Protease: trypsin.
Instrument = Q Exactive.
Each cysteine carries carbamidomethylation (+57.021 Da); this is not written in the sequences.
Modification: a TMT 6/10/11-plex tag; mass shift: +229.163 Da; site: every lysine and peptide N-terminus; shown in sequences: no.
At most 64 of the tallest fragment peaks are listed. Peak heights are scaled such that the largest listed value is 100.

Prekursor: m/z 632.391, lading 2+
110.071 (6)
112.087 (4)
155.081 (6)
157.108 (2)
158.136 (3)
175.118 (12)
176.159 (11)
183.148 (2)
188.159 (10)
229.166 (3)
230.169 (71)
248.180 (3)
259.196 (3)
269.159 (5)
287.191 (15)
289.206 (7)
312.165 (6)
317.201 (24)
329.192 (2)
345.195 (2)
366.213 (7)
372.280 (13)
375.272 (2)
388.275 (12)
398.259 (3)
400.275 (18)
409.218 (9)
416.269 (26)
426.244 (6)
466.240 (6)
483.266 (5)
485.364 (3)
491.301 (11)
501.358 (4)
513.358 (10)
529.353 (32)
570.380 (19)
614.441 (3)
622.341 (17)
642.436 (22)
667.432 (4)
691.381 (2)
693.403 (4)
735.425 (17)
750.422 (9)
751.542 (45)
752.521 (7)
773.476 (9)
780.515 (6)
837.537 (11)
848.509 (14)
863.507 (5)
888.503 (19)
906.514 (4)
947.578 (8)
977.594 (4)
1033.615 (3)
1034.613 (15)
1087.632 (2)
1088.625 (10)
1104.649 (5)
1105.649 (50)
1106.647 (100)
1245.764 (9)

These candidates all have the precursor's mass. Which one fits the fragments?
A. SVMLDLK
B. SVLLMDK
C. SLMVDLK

B, which is SVLLMDK.

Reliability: 95%
Peak annotations:
491.301	y2
622.341	y3
735.425	y4
848.509	y5
947.578	y6
317.201	b1
416.269	b2
529.353	b3
642.436	b4
773.476	b5
888.503	b6
398.259	b2-H2O
289.206	a1
388.275	a2
501.358	a3
614.441	a4
230.169	intact tag